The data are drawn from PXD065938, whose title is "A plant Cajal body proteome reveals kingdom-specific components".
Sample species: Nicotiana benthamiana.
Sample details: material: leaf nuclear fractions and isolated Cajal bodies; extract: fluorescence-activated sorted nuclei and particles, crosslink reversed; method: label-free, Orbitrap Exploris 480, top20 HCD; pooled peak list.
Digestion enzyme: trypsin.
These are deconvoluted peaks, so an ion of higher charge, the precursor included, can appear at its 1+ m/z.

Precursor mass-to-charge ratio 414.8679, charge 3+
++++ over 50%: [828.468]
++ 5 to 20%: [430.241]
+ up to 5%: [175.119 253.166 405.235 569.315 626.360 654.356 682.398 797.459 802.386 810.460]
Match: AAM(ox)QAAEELHR
ID confidence: tentative, 60%
Matched peaks:
- y1, 175.119